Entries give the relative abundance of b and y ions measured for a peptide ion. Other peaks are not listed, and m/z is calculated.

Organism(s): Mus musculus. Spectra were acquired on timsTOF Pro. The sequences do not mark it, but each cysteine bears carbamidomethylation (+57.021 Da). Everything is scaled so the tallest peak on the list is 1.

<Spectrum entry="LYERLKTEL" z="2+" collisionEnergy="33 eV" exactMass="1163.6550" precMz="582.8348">
<masses>362.192 406.197 490.287 562.298 603.371 675.382 759.472 803.477 888.515 904.525 1033.568 1051.578</masses>
<heights>0.22 0.13 0.27 0.35 0.21 0.48 0.10 1.00 0.53 0.40 0.18 0.42</heights>
<label>"y3" "b3" "y4" "b4" "y5" "b5" "y6" "b6" "y7" "b7" "b8" "y8"</label>
</Spectrum>

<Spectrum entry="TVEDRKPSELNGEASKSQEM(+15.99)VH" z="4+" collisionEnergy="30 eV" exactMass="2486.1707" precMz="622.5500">
<masses>402.181 413.725 445.193 457.241 516.743 531.223 581.264 609.775 635.325 659.282 663.836 666.796 723.338 728.357 729.389 746.314 763.876 787.859 807.392 826.442 871.439 879.902 961.441 1032.478 1042.516</masses>
<heights>0.29 0.54 0.49 0.44 0.48 0.48 0.49 0.46 0.56 0.38 0.31 1.00 0.24 0.23 0.42 0.39 0.18 0.43 0.30 0.18 0.43 0.51 0.22 0.37 0.56</heights>
<label>"y3" "b7²⁺" "b4" "b8²⁺" "y9²⁺" "y4" "y10²⁺" "y11²⁺" "b11²⁺" "y5" "b12²⁺" "y12²⁺" "y13²⁺" "b13²⁺" "b6" "y6" "b14²⁺" "y14²⁺" "b15²⁺" "b7" "b16²⁺" "y16²⁺" "y8" "y9" "b9"</label>
</Spectrum>

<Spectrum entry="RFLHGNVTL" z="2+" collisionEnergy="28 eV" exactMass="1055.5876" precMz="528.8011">
<masses>304.177 332.218 417.261 554.320 611.341 640.341 725.384 753.425 824.453 925.500</masses>
<heights>0.50 0.85 1.00 0.45 0.51 0.16 0.94 0.18 0.39 0.32</heights>
<label>"b2" "y3" "b3" "b4" "b5" "y6" "b6" "y7" "b7" "b8"</label>
</Spectrum>

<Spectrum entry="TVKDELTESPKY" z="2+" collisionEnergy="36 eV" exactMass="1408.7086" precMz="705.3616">
<masses>407.229 444.245 494.261 573.288 623.304 686.372 724.351 787.420 837.435 966.478 1003.494 1081.505</masses>
<heights>0.76 0.73 0.83 0.66 0.44 0.48 1.00 0.25 0.50 0.38 0.57 0.51</heights>
<label>"y3" "b4" "y4" "b5" "y5" "b6" "y6" "b7" "y7" "y8" "b9" "y9"</label>
</Spectrum>

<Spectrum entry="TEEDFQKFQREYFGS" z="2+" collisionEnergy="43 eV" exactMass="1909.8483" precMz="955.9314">
<masses>360.140 473.203 475.167 602.246 622.235 750.294 758.347 878.389 886.405 1033.474</masses>
<heights>0.47 1.00 0.89 0.82 0.93 0.88 0.83 0.97 0.54 0.68</heights>
<label>"b3" "y4" "b4" "y5" "b5" "b6" "y6" "b7" "y7" "y8"</label>
</Spectrum>

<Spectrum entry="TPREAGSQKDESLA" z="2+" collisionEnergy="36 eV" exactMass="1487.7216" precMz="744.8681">
<masses>355.209 419.214 534.241 555.289 612.310 662.336 699.342 827.401 877.426 955.496 1005.485 1070.522</masses>
<heights>0.40 0.80 0.33 0.47 0.35 0.35 0.57 1.00 0.26 0.60 0.24 0.47</heights>
<label>"b3" "y4" "y5" "b5" "b6" "y6" "b7" "b8" "y8" "b9" "y10" "b10"</label>
</Spectrum>

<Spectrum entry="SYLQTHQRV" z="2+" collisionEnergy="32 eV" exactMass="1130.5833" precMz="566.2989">
<masses>364.187 402.246 492.245 539.305 640.353 730.352 768.411 858.410 881.495</masses>
<heights>0.44 0.92 0.29 0.25 0.79 0.33 1.00 0.36 0.64</heights>
<label>"b3" "y3" "b4" "y4" "y5" "b6" "y6" "b7" "y7"</label>
</Spectrum>